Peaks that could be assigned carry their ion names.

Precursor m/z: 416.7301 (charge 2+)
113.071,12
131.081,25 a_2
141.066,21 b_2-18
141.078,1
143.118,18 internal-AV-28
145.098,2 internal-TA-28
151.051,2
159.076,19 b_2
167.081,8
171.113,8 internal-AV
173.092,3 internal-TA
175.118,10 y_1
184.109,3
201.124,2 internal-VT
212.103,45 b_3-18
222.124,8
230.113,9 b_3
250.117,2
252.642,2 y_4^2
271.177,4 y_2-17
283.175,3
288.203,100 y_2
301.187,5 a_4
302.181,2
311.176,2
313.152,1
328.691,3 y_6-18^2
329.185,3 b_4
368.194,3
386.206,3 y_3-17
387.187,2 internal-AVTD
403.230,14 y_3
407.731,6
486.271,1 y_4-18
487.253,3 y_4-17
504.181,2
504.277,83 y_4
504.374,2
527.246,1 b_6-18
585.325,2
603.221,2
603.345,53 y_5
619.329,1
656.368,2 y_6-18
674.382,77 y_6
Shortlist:
1) GTAVTDIR	very high
PTMs: none
Formula: C34H61N11O13
Calculated mass: 831.4450 Da
Mass error: +0.7 ppm
Cleavages seen: 6 of 7
Species: Akkermansia muciniphila
Observed mass: 831.446 Da

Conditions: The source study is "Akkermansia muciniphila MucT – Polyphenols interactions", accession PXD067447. The sample is from Akkermansia muciniphila ATCC BAA-835. Recorded for this sample: strain: MucT (ATCC BAA-835); material: cells; medium: basal medium; treatment: vehicle control; time: 12 h. Digestion was done with trypsin. Acquisition details: instrument Orbitrap Exploris 480, fragmentation HCD.